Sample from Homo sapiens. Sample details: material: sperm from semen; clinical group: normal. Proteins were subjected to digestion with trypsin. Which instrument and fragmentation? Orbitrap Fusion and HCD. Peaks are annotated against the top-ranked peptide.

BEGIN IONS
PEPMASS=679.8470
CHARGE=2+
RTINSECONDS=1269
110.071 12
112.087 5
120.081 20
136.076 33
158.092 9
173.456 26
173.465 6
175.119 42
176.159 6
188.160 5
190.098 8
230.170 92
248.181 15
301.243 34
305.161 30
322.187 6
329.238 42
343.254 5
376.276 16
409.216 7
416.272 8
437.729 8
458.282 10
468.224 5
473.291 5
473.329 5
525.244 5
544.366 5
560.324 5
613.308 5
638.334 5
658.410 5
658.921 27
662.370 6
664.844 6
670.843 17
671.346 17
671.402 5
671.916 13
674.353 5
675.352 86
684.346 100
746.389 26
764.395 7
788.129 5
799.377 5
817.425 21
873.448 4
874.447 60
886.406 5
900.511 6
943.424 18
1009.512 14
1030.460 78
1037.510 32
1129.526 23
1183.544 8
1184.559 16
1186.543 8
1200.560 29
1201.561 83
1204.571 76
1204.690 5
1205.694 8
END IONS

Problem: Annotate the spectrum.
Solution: 175.119 (y1), 322.187 (y2), 613.308 (y5), 684.346 (y6), 799.377 (y7), 886.406 (y8), 943.424 (y9), 1030.460 (y10), 329.238 (b1), 416.272 (b2), 473.291 (b3), 560.324 (b4), 675.352 (b5), 746.389 (b6), 817.425 (b7), 874.447 (b8), 1037.510 (b9), 158.092 (y1-NH3), 305.161 (y2-NH3), 468.224 (y3-NH3), 525.244 (y4-NH3), 301.243 (a1), 1009.512 (a9), 670.843 (precursor-H2O 2+), 112.087 (imm(R-NH3)), 120.081 (imm(F)), 136.076 (imm(Y)), 230.170 (tag ion), 671.346 (precursor-H2O 2+ isotope)

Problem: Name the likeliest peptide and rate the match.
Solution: (tmt)-VSGSDAAGYFR
Match confidence: 99%
Other contenders: none